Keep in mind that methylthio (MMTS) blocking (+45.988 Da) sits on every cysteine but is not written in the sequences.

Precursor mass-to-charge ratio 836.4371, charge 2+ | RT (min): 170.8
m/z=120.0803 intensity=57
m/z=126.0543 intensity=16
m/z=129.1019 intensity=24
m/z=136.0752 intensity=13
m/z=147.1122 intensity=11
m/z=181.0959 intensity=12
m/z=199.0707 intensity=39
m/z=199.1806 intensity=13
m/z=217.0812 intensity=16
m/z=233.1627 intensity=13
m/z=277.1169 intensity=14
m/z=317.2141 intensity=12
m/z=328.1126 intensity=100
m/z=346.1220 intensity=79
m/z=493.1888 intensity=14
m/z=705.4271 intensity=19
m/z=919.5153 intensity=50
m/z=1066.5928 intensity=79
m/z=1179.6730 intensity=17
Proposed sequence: DTEFLFDVFIQAVK
ID confidence: 99%
Intensity explained: 89%
Bond coverage: 8 of 13
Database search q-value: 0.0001
Protein: Multifunctional protein URA2 (URA2, P07259)
Residues: 395-408
Order not fixed by the main ion series: D1-T2, D7-V8, F9-Q11, A12-V13
Explained peaks: 120.0803 (F immonium) | 129.1019 (y1-H2O) | 147.1122 (y1) | 199.0707 (b2-H2O) | 217.0812 (b2) | 277.1169 (internal EF) | 317.2141 (y3) | 328.1126 (b3-H2O) | 346.1220 (b3) | 493.1888 (b4) | 705.4271 (y6) | 919.5153 (y8) | 1066.5928 (y9) | 1179.6730 (y10)

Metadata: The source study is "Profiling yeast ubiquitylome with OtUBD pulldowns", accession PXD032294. The sample is from Saccharomyces cerevisiae. The study tests an affinity resin built from a high-affinity ubiquitin-binding domain (OtUBD) for enriching ubiquitylated proteins from budding yeast lysates. One experiment compares OtUBD resin with a control resin under native and denaturing lysis. A second compares OtUBD-enriched ubiquitylomes of wild-type yeast with E3 ligase deletion strains (bre1Δ, pib1Δ) by label-free quantitation. Conditions of this sample: material: whole cell lysate, affinity pulldown eluate; medium: YPD; time: mid-exponential phase. Protease: trypsin. The spectra were recorded on Q Exactive.